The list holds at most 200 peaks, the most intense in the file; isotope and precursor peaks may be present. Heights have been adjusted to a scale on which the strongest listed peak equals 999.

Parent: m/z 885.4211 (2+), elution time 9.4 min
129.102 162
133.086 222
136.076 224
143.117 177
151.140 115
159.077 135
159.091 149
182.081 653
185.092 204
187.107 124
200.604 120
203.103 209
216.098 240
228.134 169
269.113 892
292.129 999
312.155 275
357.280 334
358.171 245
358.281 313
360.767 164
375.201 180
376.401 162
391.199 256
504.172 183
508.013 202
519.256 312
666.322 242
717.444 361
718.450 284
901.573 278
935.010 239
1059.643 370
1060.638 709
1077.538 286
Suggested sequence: SGFVQFLTNTFSTASY
ID confidence: 0.90
Modifications: none
Precursor error: -1.8 ppm
Protein match: CagA protein (cagA, E0WHT6)
Neutral mass: 1768.828 Da
Residues the ladder does not order: S1-F3, L7-A14
Annotation:
y1: 182.08
y2: 269.11
b3: 292.13
b4: 391.20
b5: 519.26
b6: 666.32
b10-H2O: 1077.54
int AS: 159.08
int TN: 216.10
int VQ: 228.13
int FVQ: 375.20
immonium Y: 136.08

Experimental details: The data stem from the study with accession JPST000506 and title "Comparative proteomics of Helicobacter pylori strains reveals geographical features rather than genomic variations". The sample: organism: Helicobacter pylori. Proteolysis: trypsin.